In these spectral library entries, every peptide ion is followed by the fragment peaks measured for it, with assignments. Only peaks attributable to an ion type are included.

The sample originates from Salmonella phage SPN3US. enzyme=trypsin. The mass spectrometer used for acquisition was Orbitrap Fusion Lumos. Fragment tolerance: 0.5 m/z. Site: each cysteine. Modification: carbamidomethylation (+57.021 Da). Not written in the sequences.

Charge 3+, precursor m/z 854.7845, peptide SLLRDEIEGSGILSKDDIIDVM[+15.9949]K
129.13=100 = y1-H2O
147.07=45 = y1
201.24=25 = b2
294.19=66 = y2
393.27=51 = y3
508.36=30 = y4
557.39=25 = a5
570.47=26 = b11-H2O(2+)
579.44=21 = b11(2+) or y16(3+)
585.36=21 = b5
621.33=25 = y5
714.42=37 = b6
827.53=57 = b7
857.67=30 = b16(2+)
915.21=58 = b17(2+)
956.55=42 = b8
957.59=33 = b8 isotope
964.46=30 = y8
971.74=23 = b18(2+)
1013.62=33 = b9
1014.53=24 = b9 isotope
1085.78=82 = b20(2+)
1157.58=65 = b11
1158.52=34 = b11 isotope
1179.59=22 = y10
1270.62=33 = b12
1271.64=22 = b12 isotope
Confidence: 99%